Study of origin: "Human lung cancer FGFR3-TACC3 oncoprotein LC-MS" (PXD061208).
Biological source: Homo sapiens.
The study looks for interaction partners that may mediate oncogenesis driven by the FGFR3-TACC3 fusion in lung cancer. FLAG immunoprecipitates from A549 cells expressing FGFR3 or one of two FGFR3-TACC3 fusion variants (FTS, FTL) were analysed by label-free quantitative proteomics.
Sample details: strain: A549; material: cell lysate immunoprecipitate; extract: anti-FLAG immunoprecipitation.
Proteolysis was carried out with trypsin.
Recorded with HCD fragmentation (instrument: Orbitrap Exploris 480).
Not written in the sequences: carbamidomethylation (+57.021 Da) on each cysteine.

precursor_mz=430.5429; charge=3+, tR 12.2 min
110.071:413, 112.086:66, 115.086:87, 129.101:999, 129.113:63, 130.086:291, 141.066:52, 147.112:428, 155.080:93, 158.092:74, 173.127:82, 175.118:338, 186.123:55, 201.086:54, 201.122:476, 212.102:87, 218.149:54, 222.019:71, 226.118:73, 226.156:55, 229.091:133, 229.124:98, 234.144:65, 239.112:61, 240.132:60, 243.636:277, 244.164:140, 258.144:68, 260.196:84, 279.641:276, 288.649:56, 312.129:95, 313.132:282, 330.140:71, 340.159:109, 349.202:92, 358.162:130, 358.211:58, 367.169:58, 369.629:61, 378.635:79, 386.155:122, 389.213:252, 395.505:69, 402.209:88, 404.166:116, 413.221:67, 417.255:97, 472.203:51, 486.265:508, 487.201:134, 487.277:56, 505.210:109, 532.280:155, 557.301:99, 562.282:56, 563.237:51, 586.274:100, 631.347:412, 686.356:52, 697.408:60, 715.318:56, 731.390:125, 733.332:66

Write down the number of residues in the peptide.
Peptide length = 12 residues.

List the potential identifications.
EHHTVEAPGGQK
Probability correct: 99%

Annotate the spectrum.
110.071,imm H
129.101,y1-H2O
130.086,y1-NH3
147.112,y1
212.102,internal PGG
226.118,internal APG
239.112,a2
243.636,y5++
258.144,y2-NH3
340.159,internal PGGQ
358.162,b6-H2O++
367.169,b6++
386.155,b3-H2O
389.213,y4
404.166,b3
486.265,y5
487.201,b4-H2O
505.210,b4
557.301,y6
586.274,b5-H2O
715.318,b6-H2O